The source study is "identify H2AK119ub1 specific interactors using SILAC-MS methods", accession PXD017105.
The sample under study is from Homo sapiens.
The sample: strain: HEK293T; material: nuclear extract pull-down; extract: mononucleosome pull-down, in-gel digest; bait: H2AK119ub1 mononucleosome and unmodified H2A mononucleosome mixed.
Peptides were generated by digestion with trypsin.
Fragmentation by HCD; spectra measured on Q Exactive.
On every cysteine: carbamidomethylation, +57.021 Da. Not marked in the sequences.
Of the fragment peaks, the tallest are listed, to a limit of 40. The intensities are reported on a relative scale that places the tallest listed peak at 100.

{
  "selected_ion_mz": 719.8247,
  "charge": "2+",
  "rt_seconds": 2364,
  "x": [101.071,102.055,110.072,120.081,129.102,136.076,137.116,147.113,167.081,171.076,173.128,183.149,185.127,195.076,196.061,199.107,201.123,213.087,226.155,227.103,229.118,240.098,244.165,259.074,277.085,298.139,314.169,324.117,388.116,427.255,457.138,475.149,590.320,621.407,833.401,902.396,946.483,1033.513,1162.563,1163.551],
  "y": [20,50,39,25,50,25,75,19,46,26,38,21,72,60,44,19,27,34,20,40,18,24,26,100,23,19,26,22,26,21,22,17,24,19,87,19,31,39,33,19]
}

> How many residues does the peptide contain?
Number of residues: 11.

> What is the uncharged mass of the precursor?
1437.635 Da, where the mass equals 2 times (m/z − 1.00728).

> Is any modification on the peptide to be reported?
Yes, this peptide has oxidation on M2 and a heavy SILAC label on R11.

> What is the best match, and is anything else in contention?
EM(ox)ESIDQYIER(+10), 99%

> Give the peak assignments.
259.074 b2-H2O+; 833.401 y6+; 185.127 y1+; 102.055 a1+; 1033.513 y8+; 173.128 internal-SI-CO; 213.087 b2-CH4SO+; 1162.563 y9+; 946.483 y7+; 201.123 internal-SI; 388.116 b3-H2O+; 314.169 y2+; 136.076 imm. Y; 590.320 y4+; 277.085 b2+; 427.255 y3+; 101.071 imm. Q; 229.118 internal-ID; 475.149 b4-H2O+

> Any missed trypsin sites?
Zero.

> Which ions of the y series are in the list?
y1, y2, y3, y4, y6, y7, y8 and y9.